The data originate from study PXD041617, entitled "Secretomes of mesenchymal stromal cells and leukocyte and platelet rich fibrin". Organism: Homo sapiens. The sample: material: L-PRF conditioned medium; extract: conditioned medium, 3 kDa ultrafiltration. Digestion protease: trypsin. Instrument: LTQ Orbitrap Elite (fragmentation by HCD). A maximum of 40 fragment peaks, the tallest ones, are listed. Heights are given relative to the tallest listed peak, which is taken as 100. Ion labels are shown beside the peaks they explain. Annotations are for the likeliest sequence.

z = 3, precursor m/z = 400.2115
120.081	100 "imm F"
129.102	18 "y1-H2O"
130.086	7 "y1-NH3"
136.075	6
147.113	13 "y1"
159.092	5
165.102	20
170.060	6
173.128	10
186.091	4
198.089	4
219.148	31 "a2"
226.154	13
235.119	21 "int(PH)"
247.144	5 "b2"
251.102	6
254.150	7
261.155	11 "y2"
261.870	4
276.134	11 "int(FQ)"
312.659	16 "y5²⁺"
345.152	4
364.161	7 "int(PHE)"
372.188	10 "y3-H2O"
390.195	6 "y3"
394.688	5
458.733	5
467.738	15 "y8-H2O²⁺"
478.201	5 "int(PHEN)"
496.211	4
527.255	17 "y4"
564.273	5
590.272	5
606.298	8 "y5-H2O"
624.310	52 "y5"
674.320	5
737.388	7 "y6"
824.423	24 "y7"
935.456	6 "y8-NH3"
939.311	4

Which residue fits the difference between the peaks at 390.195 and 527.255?
Peak-to-peak difference 137.060; matches histidine (H), residue mass 137.059.

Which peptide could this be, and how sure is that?
#1 VFQSLPHENK (confidence 99%)

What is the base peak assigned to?
m/z 120.081: imm F, the immonium ion of phenylalanine.

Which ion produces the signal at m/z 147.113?
The peak at m/z 147.113 is y1: the last residue (K), charge 1+.

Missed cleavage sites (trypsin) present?
No.

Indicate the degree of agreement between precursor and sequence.
From the calculated m/z, 400.2120, an error of -1.3 ppm follows.